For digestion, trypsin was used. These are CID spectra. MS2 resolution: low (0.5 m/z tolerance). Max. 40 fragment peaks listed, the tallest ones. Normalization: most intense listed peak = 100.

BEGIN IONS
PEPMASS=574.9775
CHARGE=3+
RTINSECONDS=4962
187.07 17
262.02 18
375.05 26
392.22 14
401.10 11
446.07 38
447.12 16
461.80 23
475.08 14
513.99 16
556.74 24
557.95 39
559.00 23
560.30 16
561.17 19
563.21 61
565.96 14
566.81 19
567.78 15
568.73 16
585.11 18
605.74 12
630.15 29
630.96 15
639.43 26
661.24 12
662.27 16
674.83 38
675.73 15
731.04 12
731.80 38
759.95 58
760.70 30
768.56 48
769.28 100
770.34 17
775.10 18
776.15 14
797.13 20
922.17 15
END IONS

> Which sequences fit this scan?
SVLTIASEFDTLALDK
Match probability: 0.99

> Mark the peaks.
769.28 is y14++, 759.95 is y14-H2O++, 731.80 is b14++, 446.07 is y4, 674.83 is b13++, 630.15 is b12-H2O++, 639.43 is b12++, 375.05 is y3, 461.80 is y8++, 262.02 is y2, 775.10 is y7, 585.11 is b6, 187.07 is b2, 662.27 is y12++, 513.99 is b5, 447.12 is y4 iso1, 922.17 is y8, 392.22 is b8-H2O++, 475.08 is b9++, 401.10 is b4 or b8++

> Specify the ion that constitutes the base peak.
Assignment for m/z 769.28: y14++, i.e. the last 14 residues (LTIASEFDTLALDK), charge 2+.

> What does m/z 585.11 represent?
m/z 585.11: b6, the first 6 residues (SVLTIA), charge 1+.

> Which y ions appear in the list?
y2, y3, y4, y7, y8, y12 and y14.

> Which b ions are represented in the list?
b2, b5, b6, b9, b12, b13 and b14.